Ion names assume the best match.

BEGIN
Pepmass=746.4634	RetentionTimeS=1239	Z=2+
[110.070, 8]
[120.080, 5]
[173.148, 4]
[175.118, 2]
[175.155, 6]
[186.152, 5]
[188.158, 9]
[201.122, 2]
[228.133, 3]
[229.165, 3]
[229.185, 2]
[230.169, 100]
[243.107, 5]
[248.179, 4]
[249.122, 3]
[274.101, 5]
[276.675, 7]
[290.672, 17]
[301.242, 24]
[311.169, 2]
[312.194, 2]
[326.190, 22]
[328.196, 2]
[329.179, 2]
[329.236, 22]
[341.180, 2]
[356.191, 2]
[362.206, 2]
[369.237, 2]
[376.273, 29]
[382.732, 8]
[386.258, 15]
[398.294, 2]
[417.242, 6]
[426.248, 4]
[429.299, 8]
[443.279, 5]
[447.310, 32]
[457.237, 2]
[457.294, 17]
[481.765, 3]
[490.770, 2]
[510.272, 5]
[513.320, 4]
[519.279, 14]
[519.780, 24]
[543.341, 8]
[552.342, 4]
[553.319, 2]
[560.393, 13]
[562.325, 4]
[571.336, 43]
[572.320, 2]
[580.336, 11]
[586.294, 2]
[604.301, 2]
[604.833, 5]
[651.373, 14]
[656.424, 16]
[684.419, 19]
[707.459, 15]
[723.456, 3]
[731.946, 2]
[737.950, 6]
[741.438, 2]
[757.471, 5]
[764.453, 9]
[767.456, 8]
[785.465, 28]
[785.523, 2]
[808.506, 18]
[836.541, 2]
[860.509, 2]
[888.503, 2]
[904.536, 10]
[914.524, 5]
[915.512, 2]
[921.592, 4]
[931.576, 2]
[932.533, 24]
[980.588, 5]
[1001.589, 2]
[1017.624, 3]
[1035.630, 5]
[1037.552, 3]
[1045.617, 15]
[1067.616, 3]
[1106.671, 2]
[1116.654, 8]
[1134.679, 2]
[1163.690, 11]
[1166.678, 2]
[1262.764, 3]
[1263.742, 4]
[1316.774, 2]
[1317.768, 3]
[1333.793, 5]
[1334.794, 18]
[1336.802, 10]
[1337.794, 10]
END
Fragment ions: 376.273 y1 | 447.310 y2 | 560.393 y3 | 707.459 y4 | 808.506 y5 | 921.592 y6 | 1035.630 y7 | 1106.671 y8 | 1163.690 y9 | 329.236 b1 | 386.258 b2 | 457.294 b3 | 571.336 b4 | 684.419 b5 | 785.465 b6 | 932.533 b7 | 1045.617 b8 | 1116.654 b9 | 1017.624 y7-H2O | 767.456 b6-H2O | 914.524 b7-H2O | 915.512 b7-NH3 | 301.242 a1 | 429.299 a3 | 543.341 a4 | 656.424 a5 | 757.471 a6 | 904.536 a7 | 737.950 parent-NH3^2 | 228.133 int. NI | 243.107 int. GAN | 249.122 int. TF | 311.169 int. NIT-H2O | 329.179 int. NIT | 356.191 int. GANI | 362.206 int. ITF | 120.080 Imm-F | 230.169 whole tag
Best hit: (+229.16)-VGANITFIAK(+229.16)
Posterior probability: 99%
Calculated mass: 1490.9226 Da
Intensity explained: 62%
Bond coverage: 9 of 9
Neutral mass: 1490.912 Da

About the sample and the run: They suggest casein labelled with tandem mass tags (TMT) and measured in four runs, possibly as a method or standard test. Digestion of the proteins employed trypsin. Method used for fragmentation: HCD.